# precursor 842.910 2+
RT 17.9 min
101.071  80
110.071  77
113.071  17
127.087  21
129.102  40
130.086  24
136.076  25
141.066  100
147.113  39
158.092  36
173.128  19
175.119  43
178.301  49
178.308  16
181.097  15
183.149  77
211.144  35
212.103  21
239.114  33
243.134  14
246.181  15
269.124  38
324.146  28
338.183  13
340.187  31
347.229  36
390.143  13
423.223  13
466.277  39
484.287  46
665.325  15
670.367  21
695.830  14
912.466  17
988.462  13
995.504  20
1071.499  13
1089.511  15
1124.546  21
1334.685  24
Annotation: 101.07 = immonium Q, 110.07 = immonium H, 129.10 = y1-H2O, 130.09 = y1-NH3, 141.07 = b2-H2O, 147.11 = y1, 246.18 = y2, 269.12 = b3-H2O, 338.18 = HTV internal, 340.19 = PLE internal, 347.23 = y3, 390.14 = M(ox)NQ internal, 466.28 = y4-H2O, 484.29 = y4, 670.37 = y5, 912.47 = y7, 995.50 = y8-CH4SO, 1124.55 = y9-CH4SO, 1334.69 = y11-CH4SO
Peptide candidates:
  GTQPLEM(ox)NQWHTVK (0.90)
Formula: C73H113N21O23S
Theoretical neutral mass: 1683.8039 Da
Backbone bonds with an ion: 6 of 13
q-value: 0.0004
Taxon: Scylla paramamosain
Neutral mass: 1683.805 Da
Stretches of unproven order: G1-M7, N8-Q9

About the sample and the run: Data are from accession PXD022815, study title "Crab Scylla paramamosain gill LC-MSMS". Sampled organism(s): Scylla paramamosain. Protease: trypsin. Spectra were acquired by HCD fragmentation; the instrument was Orbitrap Fusion Lumos.